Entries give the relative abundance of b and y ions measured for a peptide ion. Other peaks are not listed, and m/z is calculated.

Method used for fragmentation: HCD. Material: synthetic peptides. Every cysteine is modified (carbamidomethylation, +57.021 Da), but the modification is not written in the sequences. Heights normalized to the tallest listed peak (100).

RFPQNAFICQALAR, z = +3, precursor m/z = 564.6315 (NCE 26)
[175.119,4] (y1)
[246.156,9] (y2)
[304.177,2] (b2)
[322.169,24] (b5^2+)
[357.688,37] (b6^2+)
[359.240,10] (y3)
[359.687,16] (y6^2+)
[416.229,11] (y7^2+)
[430.277,16] (y4)
[431.222,8] (b7^2+)
[487.764,8] (b8^2+)
[489.763,3] (y8^2+)
[529.288,17] (b4)
[558.336,32] (y5)
[643.331,34] (b5)
[667.327,11] (b11^2+)
[714.368,62] (b6)
[718.366,100] (y6)
[723.869,7] (b12^2+)
[831.451,60] (y7)
[861.437,53] (b7)
[974.521,21] (b8)
[978.519,29] (y8)
[1049.556,2] (y9)

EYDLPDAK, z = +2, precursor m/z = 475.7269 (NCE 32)
[147.113,5] (y1)
[215.618,1] (y4^2+)
[218.150,46] (y2)
[272.160,1] (y5^2+)
[293.113,1] (b2)
[333.177,11] (y3)
[408.140,2] (b3)
[430.230,100] (y4)
[543.314,16] (y5)
[658.341,27] (y6)
[821.404,2] (y7)

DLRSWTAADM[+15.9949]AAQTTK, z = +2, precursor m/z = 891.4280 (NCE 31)
[147.113,49] (y1)
[229.118,9] (b2)
[248.160,64] (y2)
[349.208,88] (y3)
[385.219,20] (b3)
[477.267,36] (y4)
[508.743,21] (b9^2+)
[548.304,34] (y5)
[582.261,38] (b10^2+)
[617.780,23] (b11^2+)
[619.341,12] (y6)
[658.331,20] (b5)
[759.378,28] (b6)
[766.376,40] (y7)
[767.851,15] (b14^2+)
[830.416,23] (b7)
[833.914,100] (y15^2+)
[881.403,10] (y8)
[901.453,39] (b8)
[1016.480,97] (b9)
[1023.478,12] (y10)
[1163.515,11] (b10)
[1305.589,39] (b12)
[1433.648,17] (b13)

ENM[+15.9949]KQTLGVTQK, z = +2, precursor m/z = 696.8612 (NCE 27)
[147.113,34] (y1)
[244.093,20] (b2)
[275.171,34] (y2)
[376.219,97] (y3)
[391.128,41] (b3)
[475.287,23] (y4)
[532.309,94] (y5)
[575.318,44] (y10^2+)
[632.340,56] (y11^2+)
[645.393,35] (y6)
[746.441,96] (y7)
[861.413,21] (b7)
[874.499,100] (y8)
[1002.594,47] (y9)
[1017.503,43] (b9)
[1118.551,28] (b10)
[1246.610,16] (b11)

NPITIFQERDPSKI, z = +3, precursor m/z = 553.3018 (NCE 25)
[132.102,46] (y1)
[212.103,10] (b2)
[260.197,4] (y2)
[325.187,24] (b3)
[422.730,7] (y7^2+)
[444.282,21] (y4)
[486.759,10] (y8^2+)
[550.298,9] (b9^2+)
[560.293,87] (y9^2+)
[607.812,13] (b10^2+)
[616.835,28] (y10^2+)
[667.359,100] (y11^2+)
[723.901,34] (y12^2+)
[763.902,58] (b13^2+)
[772.428,12] (y13^2+)

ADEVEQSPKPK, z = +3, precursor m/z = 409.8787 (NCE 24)
[147.113,21] (y1)
[187.071,70] (b2)
[244.166,27] (y2)
[316.114,18] (b3)
[407.227,31] (y7^2+)
[456.761,100] (y8^2+)
[469.313,24] (y4)
[521.282,59] (y9^2+)
[556.345,28] (y5)
[578.796,51] (y10^2+)
[684.404,32] (y6)
[813.446,39] (y7)

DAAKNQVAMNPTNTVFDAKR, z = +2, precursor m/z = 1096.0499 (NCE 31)
[175.119,34] (y1)
[187.071,10] (b2)
[258.108,7] (b3)
[303.214,4] (y2)
[374.251,60] (y3)
[386.203,11] (b4)
[489.278,12] (y4)
[500.246,24] (b5)
[628.305,24] (b6)
[636.346,17] (y5)
[727.373,28] (b7)
[735.415,8] (y6)
[798.410,11] (b8)
[836.462,11] (y7)
[903.452,5] (y16^2+)
[929.451,16] (b9)
[950.505,9] (y8)
[967.499,12] (y17^2+)
[1003.018,8] (y18^2+)
[1038.536,14] (y19^2+)
[1043.494,20] (b10)
[1051.553,6] (y9)
[1148.606,100] (y10)
[1262.649,52] (y11)
[1393.689,31] (y12)
[1464.726,59] (y13)
[1563.795,21] (y14)
[1691.853,10] (y15)
[1805.896,6] (y16)

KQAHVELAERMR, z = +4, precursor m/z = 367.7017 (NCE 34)
[110.071,51] (imm. H)
[175.119,31] (y1)
[231.634,14] (y3^2+)
[233.132,4] (b4^2+)
[257.161,1] (b2)
[282.666,1] (b5^2+)
[296.155,3] (y4^2+)
[306.159,8] (y2)
[328.198,2] (b3)
[331.674,12] (y5^2+)
[335.183,1] (y8^3+)
[347.188,2] (b6^2+)
[380.870,42] (y9^3+)
[388.216,58] (b10^3+)
[388.216,58] (y6^2+)
[403.730,1] (b7^2+)
[404.549,8] (y10^3+)
[447.235,4] (y11^3+)
[452.737,100] (y7^2+)
[462.261,3] (y3)
[465.257,13] (b4)
[502.271,86] (y8^2+)
[503.769,2] (b9^2+)
[570.801,27] (y9^2+)
[591.303,1] (y4)
[606.319,7] (y10^2+)
[662.340,4] (y5)
[775.424,2] (y6)
[904.467,1] (y7)
[1003.535,1] (y8)

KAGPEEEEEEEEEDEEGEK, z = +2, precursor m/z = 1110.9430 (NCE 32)
[147.113,29] (y1)
[200.139,8] (b2)
[257.161,10] (b3)
[276.155,16] (y2)
[333.177,100] (y3)
[462.219,49] (y4)
[483.256,15] (b5)
[591.262,64] (y5)
[612.299,25] (b6)
[629.260,4] (b11^2+)
[693.781,4] (b12^2+)
[706.289,40] (y6)
[741.341,26] (b7)
[815.816,8] (b14^2+)
[835.332,37] (y7)
[870.384,24] (b8)
[880.337,4] (b15^2+)
[964.374,41] (y8)
[982.866,31] (y16^2+)
[999.427,23] (b9)
[1011.377,31] (y17^2+)
[1037.890,12] (b18^2+)
[1046.896,11] (y18^2+)
[1093.417,48] (y9)
[1128.469,28] (b10)
[1222.459,40] (y10)
[1257.512,30] (b11)
[1351.502,39] (y11)
[1386.554,21] (b12)
[1480.545,36] (y12)
[1515.597,19] (b13)
[1609.587,31] (y13)
[1630.624,26] (b14)
[1738.630,17] (y14)
[1759.667,16] (b15)
[1888.709,15] (b16)
[1945.730,4] (b17)
[1964.725,10] (y16)

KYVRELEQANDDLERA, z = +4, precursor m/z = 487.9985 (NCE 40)
[244.645,3] (y4^2+)
[246.156,30] (y2)
[292.166,3] (b2)
[338.692,3] (b5^2+)
[375.199,91] (y3)
[391.234,1] (b3)
[395.235,16] (b6^2+)
[459.756,35] (b7^2+)
[488.283,100] (y4)
[523.785,25] (b8^2+)
[547.335,3] (b4)
[559.304,6] (b9^2+)
[603.310,29] (y5)
[616.325,2] (b10^2+)
[673.839,2] (b11^2+)
[676.378,5] (b5)
[718.337,20] (y6)
[731.352,1] (b12^2+)
[789.462,7] (b6)
[832.380,5] (y7)
[918.504,23] (b7)
[1046.563,5] (b8)

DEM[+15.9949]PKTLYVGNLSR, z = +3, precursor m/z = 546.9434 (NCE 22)
[175.119,1] (y1)
[245.077,4] (b2)
[245.143,1] (y4^2+)
[262.151,5] (y2)
[273.653,3] (y5^2+)
[323.188,15] (y6^2+)
[359.657,1] (b6^2+)
[375.235,5] (y3)
[392.112,6] (b3)
[404.719,7] (y7^2+)
[416.199,3] (b7^2+)
[461.261,1] (y8^2+)
[489.278,12] (y4)
[497.731,18] (b8^2+)
[546.299,100] (y5)
[575.776,4] (b10^2+)
[617.260,1] (b5)
[624.359,13] (y11^2+)
[632.798,1] (b11^2+)
[645.368,22] (y6)
[689.340,2] (b12^2+)
[697.877,10] (y12^2+)
[718.308,3] (b6)
[732.856,1] (b13^2+)
[808.431,5] (y7)
[831.392,17] (b7)
[994.455,24] (b8)
[1093.523,1] (b9)
[1150.545,1] (b10)